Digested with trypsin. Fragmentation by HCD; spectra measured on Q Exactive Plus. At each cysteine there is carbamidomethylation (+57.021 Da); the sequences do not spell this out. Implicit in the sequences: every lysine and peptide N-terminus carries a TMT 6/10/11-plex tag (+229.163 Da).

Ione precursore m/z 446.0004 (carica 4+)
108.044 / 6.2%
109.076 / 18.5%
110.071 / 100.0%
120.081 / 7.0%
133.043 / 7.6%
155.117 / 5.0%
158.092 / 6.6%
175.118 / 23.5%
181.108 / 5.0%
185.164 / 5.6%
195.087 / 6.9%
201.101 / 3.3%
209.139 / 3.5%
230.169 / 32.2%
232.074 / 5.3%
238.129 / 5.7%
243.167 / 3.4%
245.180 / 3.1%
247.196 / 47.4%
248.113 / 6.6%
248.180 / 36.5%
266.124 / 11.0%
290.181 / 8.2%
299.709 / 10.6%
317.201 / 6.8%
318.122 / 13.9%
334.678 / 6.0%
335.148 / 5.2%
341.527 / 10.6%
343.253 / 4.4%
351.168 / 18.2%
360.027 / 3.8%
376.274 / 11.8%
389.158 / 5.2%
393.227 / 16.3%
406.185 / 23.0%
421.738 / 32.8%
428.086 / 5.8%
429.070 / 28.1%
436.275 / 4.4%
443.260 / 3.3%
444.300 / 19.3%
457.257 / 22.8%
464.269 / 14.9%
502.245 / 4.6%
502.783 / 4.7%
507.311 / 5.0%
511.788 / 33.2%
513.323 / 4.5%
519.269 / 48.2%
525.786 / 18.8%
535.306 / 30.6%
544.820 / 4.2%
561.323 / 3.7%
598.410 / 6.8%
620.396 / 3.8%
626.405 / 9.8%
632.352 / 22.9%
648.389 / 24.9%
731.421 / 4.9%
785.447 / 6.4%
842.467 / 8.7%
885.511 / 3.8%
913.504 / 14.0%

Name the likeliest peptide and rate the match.
SFALHGAHVILACR (99%)

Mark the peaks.
y1 175.118, y2 335.148, y3 406.185, y4 519.269, y5 632.352, y6 731.421, b1 317.201, b2 464.269, b3 535.306, b4 648.389, b5 785.447, b5^2+ 393.227, b6 842.467, b6^2+ 421.738, b7 913.504, b7^2+ 457.257, b8^2+ 525.786, y1-17 158.092, y2-17 318.122, y3-17 389.158, y4-17 502.245, a2 436.275, a3 507.311, a4 620.396, a7 885.511, int HG 195.087, int AC 232.074, int HGA 266.124, imm(H) 110.071, imm(F) 120.081, imm(C(cam)) 133.043, whole tag 230.169

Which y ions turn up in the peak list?
y1, y2, y3, y4, y5 and y6.